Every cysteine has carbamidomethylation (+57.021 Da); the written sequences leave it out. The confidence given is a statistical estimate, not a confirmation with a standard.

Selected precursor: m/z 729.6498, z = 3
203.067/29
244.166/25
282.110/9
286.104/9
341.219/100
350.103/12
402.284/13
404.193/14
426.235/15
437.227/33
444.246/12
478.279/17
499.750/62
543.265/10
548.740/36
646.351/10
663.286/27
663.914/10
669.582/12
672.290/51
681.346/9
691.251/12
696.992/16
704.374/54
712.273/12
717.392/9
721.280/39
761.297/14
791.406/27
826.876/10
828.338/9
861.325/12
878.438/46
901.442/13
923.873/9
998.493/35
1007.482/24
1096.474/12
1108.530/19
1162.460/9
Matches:
1. GRGPS[Phospho]PEGSSSTESSPEHPPK - highly likely, 95%
PTMs: phosphorylation on S5; Chemical formula: C86H136N27O38P; Calculated monoisotopic mass: 2185.9277 Da; Precursor mass error: -0.1 ppm; Matched intensity: 47%; Neutral mass: 2185.928 Da; Order not shown by the fragments: G1-S5, P6-E7, G8-S11, P16-E17, P20-K21
Annotated peaks:
- y_3, 341.219
- y_6, 704.374
- y_8, 878.438
- b_5-H3PO4, 437.227
- y_7, 791.406
- y_2, 244.166
- y_9, 1007.482
- y_10, 1108.530
- y_4, 478.279
- prec-H3PO4^3, 696.992
- b_7, 761.297
- b_9-H3PO4^2, 404.193
- y_16^2, 826.876
- b_18^2, 923.873
- b_12-H2O, 1162.460

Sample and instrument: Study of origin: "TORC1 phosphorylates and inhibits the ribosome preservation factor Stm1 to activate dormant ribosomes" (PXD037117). Species listed for the study: Saccharomyces cerevisiae and Homo sapiens. Recorded for this sample: extract: phosphopeptides (Fe(III)-IMAC enrichment). Instrument for these spectra: Orbitrap Fusion Lumos.